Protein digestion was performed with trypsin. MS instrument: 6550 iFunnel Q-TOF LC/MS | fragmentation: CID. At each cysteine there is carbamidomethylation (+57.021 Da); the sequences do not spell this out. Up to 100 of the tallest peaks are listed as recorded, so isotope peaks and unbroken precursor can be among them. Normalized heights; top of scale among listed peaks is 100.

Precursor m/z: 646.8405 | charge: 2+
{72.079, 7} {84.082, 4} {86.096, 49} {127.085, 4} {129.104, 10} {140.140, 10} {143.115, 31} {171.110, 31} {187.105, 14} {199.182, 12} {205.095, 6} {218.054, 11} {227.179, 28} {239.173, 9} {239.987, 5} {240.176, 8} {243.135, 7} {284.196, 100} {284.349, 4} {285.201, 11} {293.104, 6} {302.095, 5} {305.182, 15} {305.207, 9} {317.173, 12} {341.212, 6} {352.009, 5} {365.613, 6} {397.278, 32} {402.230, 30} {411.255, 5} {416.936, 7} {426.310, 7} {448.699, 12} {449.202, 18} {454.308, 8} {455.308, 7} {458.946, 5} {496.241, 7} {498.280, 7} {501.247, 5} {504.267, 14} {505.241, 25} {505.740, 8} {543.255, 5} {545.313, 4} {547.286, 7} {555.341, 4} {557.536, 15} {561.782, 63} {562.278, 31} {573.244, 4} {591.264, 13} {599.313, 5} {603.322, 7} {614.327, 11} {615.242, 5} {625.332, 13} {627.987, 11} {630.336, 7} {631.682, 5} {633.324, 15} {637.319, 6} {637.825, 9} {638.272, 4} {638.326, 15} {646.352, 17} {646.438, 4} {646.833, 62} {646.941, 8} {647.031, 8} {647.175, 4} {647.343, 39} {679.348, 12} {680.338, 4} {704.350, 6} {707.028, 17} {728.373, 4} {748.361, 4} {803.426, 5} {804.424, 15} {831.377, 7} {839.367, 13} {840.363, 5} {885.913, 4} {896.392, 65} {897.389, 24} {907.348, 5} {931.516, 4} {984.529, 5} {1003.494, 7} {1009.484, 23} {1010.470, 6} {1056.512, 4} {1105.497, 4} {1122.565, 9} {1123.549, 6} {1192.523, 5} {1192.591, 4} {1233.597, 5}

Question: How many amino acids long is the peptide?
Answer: The peptide has 12 residues.

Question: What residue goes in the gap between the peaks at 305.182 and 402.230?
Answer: The spacing comes out at 97.048. That corresponds to proline (P), residue mass 97.053.

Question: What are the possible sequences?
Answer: AVLIGCNYPGTK
Conf.: 99%

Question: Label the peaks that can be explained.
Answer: 72.079 (immonium V) | 84.082 (immonium K-NH3) | 86.096 (immonium L/I) | 129.104 (y1-H2O+) | 143.115 (a2+) | 171.110 (b2+) | 284.196 (b3+) | 285.201 (b3+ 13C) | 305.182 (y3+) | 397.278 (b4+) | 402.230 (y4+) | 426.310 (a5+) | 448.699 (y8++) | 454.308 (b5+) | 496.241 (y9-H2O++) | 505.241 (y9++) | 505.740 (y9++ 13C) | 547.286 (y5-H2O+) | 561.782 (y10++) | 614.327 (b6+) | 637.825 (parent-H2O++) | 638.326 (parent-NH3++) | 646.833 (parent++) | 679.348 (y6+) | 728.373 (b7+) | 839.367 (y7+) | 840.363 (y7+ 13C) | 896.392 (y8+) | 897.389 (y8+ 13C) | 1009.484 (y9+) | 1122.565 (y10+)